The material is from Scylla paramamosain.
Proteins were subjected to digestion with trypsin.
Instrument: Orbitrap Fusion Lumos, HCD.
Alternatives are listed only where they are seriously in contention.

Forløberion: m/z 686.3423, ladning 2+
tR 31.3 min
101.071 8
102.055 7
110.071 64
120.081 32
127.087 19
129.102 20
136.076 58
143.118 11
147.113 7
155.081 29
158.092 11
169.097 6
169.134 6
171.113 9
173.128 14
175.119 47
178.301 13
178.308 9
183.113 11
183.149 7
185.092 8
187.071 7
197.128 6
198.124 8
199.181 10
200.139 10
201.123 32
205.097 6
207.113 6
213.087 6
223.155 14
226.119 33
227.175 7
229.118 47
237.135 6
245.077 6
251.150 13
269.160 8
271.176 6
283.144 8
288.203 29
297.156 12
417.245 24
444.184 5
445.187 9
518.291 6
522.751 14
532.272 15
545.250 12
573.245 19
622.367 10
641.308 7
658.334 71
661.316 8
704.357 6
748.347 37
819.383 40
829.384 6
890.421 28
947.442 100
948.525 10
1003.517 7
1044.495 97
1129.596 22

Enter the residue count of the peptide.
13 amino acid residues.

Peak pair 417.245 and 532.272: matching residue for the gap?
Between the peaks lies a gap of 115.027, matching aspartate (D), for which the residue mass is 115.027.

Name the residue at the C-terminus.
Arginine [R].

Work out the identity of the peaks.
- 175.12: y1 +R
- 288.20: y2 +L
- 417.25: y3 +E
- 532.27: y4 +D
- 661.32: y5 +E
- 748.35: y6 +S
- 819.38: y7 +A
- 890.42: y8 +A
- 947.44: y9 +G
- 1044.50: y10 +P
- 522.75: y10 2+
- 229.12: b2 +ID
- 158.09: y1-NH3
- 271.18: y2-NH3
- 201.12: a2
- 127.09: internal PG-CO
- 155.08: internal PG
- 169.13: internal VP-CO
- 197.13: internal VP
- 226.12: internal PGA
- 245.08: internal ED
- 297.16: internal PGAA
- 102.06: E immonium

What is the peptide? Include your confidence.
#1 IDVPGAASEDELR - confident

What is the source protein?
small monomeric GTPase (O3P69_004901, A0AAW0UFJ5), residues 131 to 143.

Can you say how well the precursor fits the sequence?
Theory gives m/z 686.3412; the error is then +1.7 ppm.

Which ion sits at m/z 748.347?
The ion y6 gives the peak at m/z 748.347; it corresponds to the last 6 residues (SEDELR), charge 1+.

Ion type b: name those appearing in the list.
b2.